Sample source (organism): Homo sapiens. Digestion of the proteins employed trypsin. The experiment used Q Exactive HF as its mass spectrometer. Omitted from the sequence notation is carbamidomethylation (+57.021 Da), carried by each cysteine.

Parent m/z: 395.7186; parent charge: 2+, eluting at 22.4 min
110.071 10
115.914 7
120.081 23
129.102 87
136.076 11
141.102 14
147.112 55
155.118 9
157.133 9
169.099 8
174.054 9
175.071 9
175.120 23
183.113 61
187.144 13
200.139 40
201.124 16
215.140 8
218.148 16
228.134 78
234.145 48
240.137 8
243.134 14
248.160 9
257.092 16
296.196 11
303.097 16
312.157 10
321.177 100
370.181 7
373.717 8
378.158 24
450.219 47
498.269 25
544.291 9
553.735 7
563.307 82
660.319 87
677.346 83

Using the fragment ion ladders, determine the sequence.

A precursor at m/z 395.7186 with charge 2+ means a neutral mass of 789.423 Da.

y series, read from the C-terminus, beginning at water plus a proton (19.018):
y1 147.112: +128.094 = K
y2 234.145: +87.033 = S
y3 321.177: +87.032 = S
y4 450.219: +129.042 = E
y5 563.307: +113.088 = L/I
y6 677.346: +114.039 = N
Taking the last y ion from MH+ leaves 113.08 = L/I

The peptide comes out as LNLESSK, calculated mass 789.423 Da. Note that the steps do not separate L from I.

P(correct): 99%
Ion assignments: 129.102 = y1-H2O, 147.112 = y1, 175.071 = internal SS, 200.139 = a2, 215.140 = internal LE-CO, 228.134 = b2, 234.145 = y2, 243.134 = internal LE, 321.177 = y3, 450.219 = y4, 563.307 = y5, 660.319 = y6-NH3, 677.346 = y6